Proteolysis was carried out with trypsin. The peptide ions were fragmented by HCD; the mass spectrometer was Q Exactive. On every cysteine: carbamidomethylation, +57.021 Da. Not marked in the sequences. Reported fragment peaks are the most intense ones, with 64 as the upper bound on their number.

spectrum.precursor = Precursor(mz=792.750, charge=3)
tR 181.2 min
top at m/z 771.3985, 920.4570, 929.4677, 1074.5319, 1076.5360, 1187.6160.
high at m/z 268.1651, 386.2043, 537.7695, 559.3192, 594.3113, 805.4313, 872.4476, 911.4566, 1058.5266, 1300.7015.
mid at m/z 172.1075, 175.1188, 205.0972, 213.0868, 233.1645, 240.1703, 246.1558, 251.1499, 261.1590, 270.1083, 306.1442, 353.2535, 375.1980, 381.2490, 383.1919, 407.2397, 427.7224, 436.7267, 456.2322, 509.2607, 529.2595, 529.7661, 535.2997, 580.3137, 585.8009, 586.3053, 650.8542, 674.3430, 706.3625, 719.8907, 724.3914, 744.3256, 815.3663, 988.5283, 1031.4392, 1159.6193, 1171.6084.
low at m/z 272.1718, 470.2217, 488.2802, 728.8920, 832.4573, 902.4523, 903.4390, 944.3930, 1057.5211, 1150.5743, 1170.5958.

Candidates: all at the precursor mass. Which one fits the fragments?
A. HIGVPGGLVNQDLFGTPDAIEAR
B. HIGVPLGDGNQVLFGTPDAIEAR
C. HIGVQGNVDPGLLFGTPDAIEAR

C, peptide HIGVQGNVDPGLLFGTPDAIEAR.

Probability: 0.99
Matched peaks:
  175.1188 y1 +R
  246.1558 y2 +A
  375.1980 y3 +E
  488.2802 y4 +I
  559.3192 y5 +A
  674.3430 y6 +D
  771.3985 y7 +P
  386.2043 y7^2+
  872.4476 y8 +T
  436.7267 y8^2+
  929.4677 y9 +G
  1076.5360 y10 +F
  728.8920 y14^2+
  251.1499 b2 +HI
  407.2397 b4 +GV
  535.2997 b5 +Q
  706.3625 b7 +GN
  805.4313 b8 +V
  920.4570 b9 +D
  509.2607 b10^2+ +P
  1074.5319 b11 +G
  537.7695 b11^2+
  1187.6160 b12 +L
  594.3113 b12^2+
  1300.7015 b13 +L
  650.8542 b13^2+
  724.3914 b14^2+ +F
  427.7224 y8-H2O^2+
  911.4566 y9-H2O
  456.2322 y9-H2O^2+
  1058.5266 y10-H2O
  529.7661 y10-H2O^2+
  1171.6084 y11-H2O
  586.3053 y11-H2O^2+
  719.8907 y14-H2O^2+
  902.4523 b9-H2O
  903.4390 b9-NH3
  529.2595 b11-NH3^2+
  1170.5958 b12-NH3
  585.8009 b12-NH3^2+
  1159.6193 a12
  205.0972 int. FG
  213.0868 int. DP
  233.1645 int. LF-CO
  261.1590 int. LF
  268.1651 int. PGL
  270.1083 int. DPG
  306.1442 int. FGT
  381.2490 int. PGLL
  383.1919 int. DPGL